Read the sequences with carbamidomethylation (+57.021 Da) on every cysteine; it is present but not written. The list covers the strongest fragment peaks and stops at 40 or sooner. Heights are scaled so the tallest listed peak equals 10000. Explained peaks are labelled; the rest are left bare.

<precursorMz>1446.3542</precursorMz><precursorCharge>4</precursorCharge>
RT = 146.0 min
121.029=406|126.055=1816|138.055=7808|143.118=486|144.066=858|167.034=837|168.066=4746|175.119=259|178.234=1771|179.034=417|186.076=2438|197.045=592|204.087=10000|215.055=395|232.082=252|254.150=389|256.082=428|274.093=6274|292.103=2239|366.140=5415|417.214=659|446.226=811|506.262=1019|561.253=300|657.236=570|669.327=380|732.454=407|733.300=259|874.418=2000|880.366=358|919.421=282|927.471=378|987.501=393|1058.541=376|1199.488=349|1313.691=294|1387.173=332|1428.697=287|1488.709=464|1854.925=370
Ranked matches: no peptide assigned

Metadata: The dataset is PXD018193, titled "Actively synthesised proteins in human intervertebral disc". The analysed material came from Homo sapiens. Sample details: material: nucleus pulposus; treatment: ex vivo explant culture with heavy arginine and lysine in hypoxia (1% oxygen); time: 7 days; medium: arginine- and lysine-free alpha-MEM with 10% dialysed FBS, Arg6 and Lys4. The digesting enzyme was trypsin. Fragmentation: HCD; instrument: Orbitrap Fusion Lumos.